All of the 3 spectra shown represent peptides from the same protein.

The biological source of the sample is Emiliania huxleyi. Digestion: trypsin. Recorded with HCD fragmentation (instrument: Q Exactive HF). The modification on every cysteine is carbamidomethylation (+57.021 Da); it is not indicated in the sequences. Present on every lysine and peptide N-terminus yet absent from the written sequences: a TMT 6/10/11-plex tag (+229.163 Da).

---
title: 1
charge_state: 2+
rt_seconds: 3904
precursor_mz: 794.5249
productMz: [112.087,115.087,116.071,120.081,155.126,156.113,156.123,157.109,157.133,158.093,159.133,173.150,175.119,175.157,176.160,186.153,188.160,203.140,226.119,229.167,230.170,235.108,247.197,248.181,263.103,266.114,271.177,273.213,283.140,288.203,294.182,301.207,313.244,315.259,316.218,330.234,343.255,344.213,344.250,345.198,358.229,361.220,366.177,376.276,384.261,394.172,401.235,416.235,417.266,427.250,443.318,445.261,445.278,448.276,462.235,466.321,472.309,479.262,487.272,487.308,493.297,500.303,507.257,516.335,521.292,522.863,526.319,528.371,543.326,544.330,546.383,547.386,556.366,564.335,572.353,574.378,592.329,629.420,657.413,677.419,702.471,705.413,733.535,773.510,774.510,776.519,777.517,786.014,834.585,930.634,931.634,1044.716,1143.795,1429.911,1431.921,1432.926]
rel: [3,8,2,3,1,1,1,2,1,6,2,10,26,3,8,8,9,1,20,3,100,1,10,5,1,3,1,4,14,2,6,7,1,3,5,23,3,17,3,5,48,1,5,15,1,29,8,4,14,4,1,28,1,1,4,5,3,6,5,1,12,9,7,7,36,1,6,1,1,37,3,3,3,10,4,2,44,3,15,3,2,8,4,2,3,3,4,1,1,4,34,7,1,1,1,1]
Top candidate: NTVIPTKK, 0.99
Matched peaks: 376.276 (y1); 733.535 (y2); 834.585 (y3); 931.634 (y4); 466.321 (y4(2+)); 1044.716 (y5); 522.863 (y5(2+)); 1143.795 (y6); 344.213 (b1); 445.261 (b2); 544.330 (b3); 657.413 (b4); 427.250 (b2-H2O); 526.319 (b3-H2O); 316.218 (a1); 417.266 (a2); 516.335 (a3); 629.420 (a4); 786.014 (precursor-NH3(2+)); 556.366 (PTK internal); 230.170 (intact tag)

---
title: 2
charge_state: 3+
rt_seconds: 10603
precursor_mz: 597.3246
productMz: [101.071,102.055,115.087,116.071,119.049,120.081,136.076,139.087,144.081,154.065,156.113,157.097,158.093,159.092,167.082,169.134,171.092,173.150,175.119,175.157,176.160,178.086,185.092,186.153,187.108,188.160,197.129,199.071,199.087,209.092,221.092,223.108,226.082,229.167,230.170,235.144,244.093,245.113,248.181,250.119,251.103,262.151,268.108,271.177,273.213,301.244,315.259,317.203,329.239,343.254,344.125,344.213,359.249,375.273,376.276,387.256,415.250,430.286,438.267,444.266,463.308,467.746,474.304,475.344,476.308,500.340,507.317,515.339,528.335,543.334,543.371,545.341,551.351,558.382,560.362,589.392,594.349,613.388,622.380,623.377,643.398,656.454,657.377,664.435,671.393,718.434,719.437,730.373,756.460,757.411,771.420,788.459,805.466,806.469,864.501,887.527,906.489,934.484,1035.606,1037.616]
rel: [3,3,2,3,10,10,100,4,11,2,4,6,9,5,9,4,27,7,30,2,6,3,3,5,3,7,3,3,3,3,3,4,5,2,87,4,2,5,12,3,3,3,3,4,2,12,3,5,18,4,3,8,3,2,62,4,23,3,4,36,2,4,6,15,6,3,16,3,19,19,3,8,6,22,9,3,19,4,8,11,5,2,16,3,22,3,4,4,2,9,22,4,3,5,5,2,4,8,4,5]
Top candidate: NALENYVYSMK, 0.99
Matched peaks: 376.276 (y1); 507.317 (y2); 594.349 (y3); 757.411 (y4); 344.213 (b1); 415.250 (b2); 528.335 (b3); 657.377 (b4); 771.420 (b5); 934.484 (b6); 359.249 (y1-NH3); 387.256 (a2); 500.340 (a3); 906.489 (a6); 102.055 (imm E); 136.076 (imm Y); 230.170 (intact tag)
Looks chimeric with: VFIESVLR, charge 2, m/z 596.37; its peaks: 175.119 (y1); 474.304 (y4); 476.308 (b2); 589.392 (b3); 718.434 (b4); 805.466 (b5)

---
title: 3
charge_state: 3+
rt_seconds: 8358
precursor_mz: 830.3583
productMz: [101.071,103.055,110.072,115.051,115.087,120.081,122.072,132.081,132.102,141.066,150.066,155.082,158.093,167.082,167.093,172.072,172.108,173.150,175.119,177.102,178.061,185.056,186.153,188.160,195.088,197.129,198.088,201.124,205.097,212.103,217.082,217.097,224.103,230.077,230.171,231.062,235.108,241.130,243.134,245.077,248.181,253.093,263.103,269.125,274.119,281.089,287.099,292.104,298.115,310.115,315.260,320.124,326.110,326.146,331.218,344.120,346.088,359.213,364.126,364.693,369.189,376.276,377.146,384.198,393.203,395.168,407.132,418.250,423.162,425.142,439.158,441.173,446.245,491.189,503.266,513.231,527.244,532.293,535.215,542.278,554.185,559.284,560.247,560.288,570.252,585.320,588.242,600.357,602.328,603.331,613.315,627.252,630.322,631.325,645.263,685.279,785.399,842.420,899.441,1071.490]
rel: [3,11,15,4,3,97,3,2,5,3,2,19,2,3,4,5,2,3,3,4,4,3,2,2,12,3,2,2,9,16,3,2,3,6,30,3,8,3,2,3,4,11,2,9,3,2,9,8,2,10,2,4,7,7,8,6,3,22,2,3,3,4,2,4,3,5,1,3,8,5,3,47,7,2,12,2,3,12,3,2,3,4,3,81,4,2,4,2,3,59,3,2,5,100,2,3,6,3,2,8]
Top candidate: ESGGAPGGGGDFGADDDLDGHDEL, 0.99
Matched peaks: 132.102 (y1); 513.231 (y4); 570.252 (y5); 685.279 (y6); 359.213 (b1); 446.245 (b2); 503.266 (b3); 560.288 (b4); 631.325 (b5); 785.399 (b7); 842.420 (b8); 899.441 (b9); 1071.490 (b11); 243.134 (y2-H2O); 627.252 (y12-H2O(2+)); 542.278 (b4-H2O); 613.315 (b5-H2O); 331.218 (a1); 418.250 (a2); 532.293 (a4); 603.331 (a5); 115.051 (GG internal); 155.082 (PG internal); 167.093 (GH-CO internal); 172.072 (GGG internal); 177.102 (FG-CO internal); 195.088 (GH internal); 205.097 (FG internal); 212.103 (PGG internal); 217.082 (DE-CO internal); 230.077 (GGD internal); 231.062 (DD internal); 235.108 (DF-CO internal); 245.077 (DE internal); 253.093 (HD internal); 263.103 (DF internal); 269.125 (PGGG internal); 287.099 (GGGD internal); 310.115 (DGH internal); 320.124 (GDF internal); 326.146 (PGGGG internal); 346.088 (DDD internal); 377.146 (GGDF internal); 425.142 (DGHD internal); 439.158 (GHDE internal); 441.173 (PGGGGD internal); 110.072 (imm H); 120.081 (imm F); 230.171 (intact tag)

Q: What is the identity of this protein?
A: Heat shock protein 70 (EMIHUDRAFT_442092, R1F8P6).

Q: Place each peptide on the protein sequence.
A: NTVIPTKK (436-443), NALENYVYSMK (559-569), ESGGAPGGGGDFGADDDLDGHDEL (634-657).

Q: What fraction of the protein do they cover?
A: Coverage by residue: 43 of 657 (7%).